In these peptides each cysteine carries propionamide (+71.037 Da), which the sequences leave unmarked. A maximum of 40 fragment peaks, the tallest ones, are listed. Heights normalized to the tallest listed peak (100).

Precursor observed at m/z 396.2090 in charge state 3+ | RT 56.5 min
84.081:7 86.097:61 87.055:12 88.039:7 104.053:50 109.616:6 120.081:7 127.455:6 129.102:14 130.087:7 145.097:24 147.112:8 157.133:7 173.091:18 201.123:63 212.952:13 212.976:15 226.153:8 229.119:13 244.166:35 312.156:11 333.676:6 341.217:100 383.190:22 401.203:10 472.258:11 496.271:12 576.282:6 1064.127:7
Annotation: 147.112 y1, 244.166 y2, 341.217 y3, 472.258 y4, 229.119 b2, 401.203 b4, 129.102 y1-H2O, 130.087 y1-NH3, 226.153 y2-H2O, 312.156 b3-H2O, 383.190 b4-H2O, 496.271 b5-H2O, 88.039 a1, 201.123 a2, 145.097 internal-TA-CO, 173.091 internal-TA, 84.081 immonium K-NH3, 86.097 immonium L/I, 87.055 immonium N, 104.053 immonium M
Interpretation: DLTALSNMPPK
Confidence: confident
Close rivals: nothing close
Mods: none
Formula: C51H87N13O17S
Theoretical neutral mass: 1185.6064 Da
Bond coverage: 6 of 10
Precursor neutral mass: 1185.605 Da
Stretches of unproven order: D1-L2, T3-A4, L5-N7

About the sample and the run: Sample origin: Bos taurus. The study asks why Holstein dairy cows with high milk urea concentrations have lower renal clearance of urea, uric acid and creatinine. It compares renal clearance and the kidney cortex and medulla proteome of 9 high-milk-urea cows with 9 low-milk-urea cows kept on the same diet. Recorded for this sample: strain: German Holstein; material: kidney cortex and medulla; medium: total mixed ration, 15% crude protein. The digestion used trypsin. Mass spectrometer used: Q Exactive HF.